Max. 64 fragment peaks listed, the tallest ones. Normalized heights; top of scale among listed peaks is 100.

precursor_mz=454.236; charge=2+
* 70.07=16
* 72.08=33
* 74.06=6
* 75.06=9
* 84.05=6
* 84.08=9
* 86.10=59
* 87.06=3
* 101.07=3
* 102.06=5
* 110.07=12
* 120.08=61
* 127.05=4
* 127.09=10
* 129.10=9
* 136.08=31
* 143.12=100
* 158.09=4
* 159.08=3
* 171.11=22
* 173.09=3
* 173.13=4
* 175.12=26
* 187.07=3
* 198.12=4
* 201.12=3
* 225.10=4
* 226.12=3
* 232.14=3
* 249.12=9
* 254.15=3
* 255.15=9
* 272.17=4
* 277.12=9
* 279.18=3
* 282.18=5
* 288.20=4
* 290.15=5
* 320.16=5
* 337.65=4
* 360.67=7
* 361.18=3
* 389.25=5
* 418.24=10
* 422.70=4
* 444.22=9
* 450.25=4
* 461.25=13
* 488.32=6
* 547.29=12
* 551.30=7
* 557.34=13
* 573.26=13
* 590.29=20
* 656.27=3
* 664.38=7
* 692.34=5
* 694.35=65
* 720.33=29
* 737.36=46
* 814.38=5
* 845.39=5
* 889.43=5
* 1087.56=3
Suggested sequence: GIFEK(+43.01)DR
How sure: very likely, 90%
Next best: none
Formula: C39H62N12O13
Calculated mass: 906.4559 Da
Share of listed intensity explained: 54%
Observed mass: 906.457 Da
Peak labels:
84.05: immonium E-H2O
86.10: immonium L/I
102.06: immonium E
120.08: immonium F
143.12: a2
158.09: y1-NH3
171.11: b2
175.12: y1
249.12: internal FE-CO
277.12: internal FE
290.15: y2
360.67: y5-NH3++
444.22: y3-NH3
461.25: y3
573.26: y4-NH3
590.29: y4
720.33: y5-NH3
737.36: y5

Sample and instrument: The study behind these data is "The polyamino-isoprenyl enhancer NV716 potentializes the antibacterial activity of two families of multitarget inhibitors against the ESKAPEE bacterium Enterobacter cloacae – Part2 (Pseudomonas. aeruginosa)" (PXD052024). The sample is from Pseudomonas aeruginosa BWHPSA046. Sample conditions: strain: PAO1; material: total cell lysate; extract: streptavidin enrichment of desthiobiotin-clicked proteins. Proteins were proteolysed with trypsin. Instrument of acquisition: Q Exactive Plus. Charge deconvolution was applied to those fragments whose charge was readable.